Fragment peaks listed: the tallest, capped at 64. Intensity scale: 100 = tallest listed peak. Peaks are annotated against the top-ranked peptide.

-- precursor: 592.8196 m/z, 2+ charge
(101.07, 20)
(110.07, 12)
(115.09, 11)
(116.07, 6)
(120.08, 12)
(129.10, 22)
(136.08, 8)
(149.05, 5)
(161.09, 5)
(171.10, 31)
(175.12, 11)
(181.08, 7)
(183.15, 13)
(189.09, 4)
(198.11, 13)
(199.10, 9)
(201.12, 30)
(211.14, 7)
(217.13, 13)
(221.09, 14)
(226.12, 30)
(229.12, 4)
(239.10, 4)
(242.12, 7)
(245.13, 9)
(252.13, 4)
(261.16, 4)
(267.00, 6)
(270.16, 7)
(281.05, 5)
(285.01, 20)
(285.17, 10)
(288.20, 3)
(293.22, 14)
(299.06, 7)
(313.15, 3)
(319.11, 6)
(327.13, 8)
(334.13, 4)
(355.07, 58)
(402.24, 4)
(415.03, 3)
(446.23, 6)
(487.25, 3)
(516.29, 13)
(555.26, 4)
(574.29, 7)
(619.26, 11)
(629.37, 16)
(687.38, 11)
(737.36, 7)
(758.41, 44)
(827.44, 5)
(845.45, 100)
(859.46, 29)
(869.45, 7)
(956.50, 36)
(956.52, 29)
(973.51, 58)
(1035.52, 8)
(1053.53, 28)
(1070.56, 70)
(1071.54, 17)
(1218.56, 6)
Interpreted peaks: 261.16 is y2, 446.23 is y4, 574.29 is y5, 687.38 is y6, 758.41 is y7, 859.46 is y8, 956.52 is y9, 229.12 is b2, 201.12 is a2, 101.07 is imm Q
Proposed peptide: DLPTALQNANK
Conf.: very high
PTMs: none; Theoretical neutral mass: 1183.6197 Da; Precursor mass error: +4.2 ppm; Share of listed intensity explained: 19%; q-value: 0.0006; Order not fixed by the main ion series: D1-L2, N8-A9, N10-K11

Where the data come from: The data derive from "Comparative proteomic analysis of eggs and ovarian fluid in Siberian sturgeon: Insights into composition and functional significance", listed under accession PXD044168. organism=Acipenser baerii. Digestion: trypsin. The instrument used was Orbitrap Exploris 480.